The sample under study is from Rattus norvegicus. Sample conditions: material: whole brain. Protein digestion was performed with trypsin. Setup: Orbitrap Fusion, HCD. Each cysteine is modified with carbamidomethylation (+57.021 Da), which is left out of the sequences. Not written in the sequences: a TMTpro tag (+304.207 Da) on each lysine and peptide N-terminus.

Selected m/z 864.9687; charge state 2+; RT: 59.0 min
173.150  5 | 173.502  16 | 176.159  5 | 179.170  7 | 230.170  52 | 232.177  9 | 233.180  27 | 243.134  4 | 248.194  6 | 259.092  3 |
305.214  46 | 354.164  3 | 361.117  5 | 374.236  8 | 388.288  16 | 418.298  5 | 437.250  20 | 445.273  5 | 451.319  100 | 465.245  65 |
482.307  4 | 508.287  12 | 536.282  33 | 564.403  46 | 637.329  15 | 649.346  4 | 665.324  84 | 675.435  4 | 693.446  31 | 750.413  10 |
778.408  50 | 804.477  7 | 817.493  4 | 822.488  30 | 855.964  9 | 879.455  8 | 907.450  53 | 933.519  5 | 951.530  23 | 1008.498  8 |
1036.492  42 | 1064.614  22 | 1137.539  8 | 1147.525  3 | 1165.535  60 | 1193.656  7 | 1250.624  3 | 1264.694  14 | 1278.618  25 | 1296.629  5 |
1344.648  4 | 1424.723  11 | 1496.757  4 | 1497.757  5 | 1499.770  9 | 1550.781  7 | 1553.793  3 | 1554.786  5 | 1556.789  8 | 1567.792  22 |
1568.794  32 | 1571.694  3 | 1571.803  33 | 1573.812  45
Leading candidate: CAELEEELK
Estimated confidence: confident, 99%
PTMs: only the fixed ones | Monoisotopic mass: 1727.9261 Da | Precursor mass error: -1.9 ppm | Share of listed intensity explained: 69% | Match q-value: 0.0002 | Protein match: Tropomyosin alpha-1 chain (Tpm1, P04692) | Position in protein: 190-198 | Taxon: Rattus norvegicus | Order not fixed by the main ion series: none
Annotation:
internal-EL	243.134
internal-EE	259.092
whole tag	305.214
a1	437.250
y1	451.319
b1	465.245
a2	508.287
b2	536.282
y2	564.403
a3	637.329
b3	665.324
y3-H2O	675.435
y3	693.446
a4	750.413
b4	778.408
y4-H2O	804.477
y4	822.488
parent-H2O 2+	855.964
a5	879.455
b5	907.450
y5-H2O	933.519
y5	951.530
a6	1008.498
b6	1036.492
y6	1064.614
a7	1137.539
b7-H2O	1147.525
b7	1165.535
y7	1193.656
a8	1250.624
y8	1264.694
b8	1278.618